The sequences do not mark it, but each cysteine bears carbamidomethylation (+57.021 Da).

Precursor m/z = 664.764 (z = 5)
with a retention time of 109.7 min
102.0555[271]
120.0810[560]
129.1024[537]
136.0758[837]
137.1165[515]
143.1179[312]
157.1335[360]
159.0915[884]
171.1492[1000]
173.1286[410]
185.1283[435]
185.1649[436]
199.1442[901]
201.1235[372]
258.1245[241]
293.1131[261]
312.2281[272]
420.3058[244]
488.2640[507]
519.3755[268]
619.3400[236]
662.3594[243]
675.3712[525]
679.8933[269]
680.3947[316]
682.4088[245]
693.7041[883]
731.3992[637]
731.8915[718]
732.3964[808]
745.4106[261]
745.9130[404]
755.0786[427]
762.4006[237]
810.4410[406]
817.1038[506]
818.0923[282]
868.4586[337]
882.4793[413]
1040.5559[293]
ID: VVLAYEPVWAIGTGKTATPQQAQEVHEKLR
Match probability: 90%
Theoretical neutral mass: 3318.7725 Da
Explained intensity: 63%
Protein: Triosephosphate isomerase (TPI1, P60174)
Position in protein: 161-190
Taxon: Homo sapiens
Order not shown by the fragments: A4-E6, P7-V8, G12-K15, T16-T18, P19-Q20, Q21-R30
Explained peaks:
m/z 619.34: y10++
m/z 731.89: y12++
m/z 488.26: y12+++
m/z 868.46: y15++
m/z 693.70: y19+++
m/z 731.40: y20+++
m/z 755.08: y21+++
m/z 817.10: y22+++
m/z 882.48: y24+++
m/z 199.14: b2
m/z 312.23: b3
m/z 675.37: b6
m/z 171.15: a2
m/z 157.13: internal LA-CO
m/z 185.13: internal LA
m/z 258.12: internal WA
m/z 293.11: internal YE
m/z 102.06: imm. E
m/z 136.08: imm. Y
m/z 159.09: imm. W
m/z 732.40: y12++ iso1

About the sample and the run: The biological material was derived from Homo sapiens. Sample details: material: prostate tissue, FFPE radical prostatectomy; extract: whole cell protein extract, FASP digest; method: super-SILAC spike-in, SAX fractionation, Q Exactive. For digestion, trypsin was used. For these spectra the fragmentation method was HCD.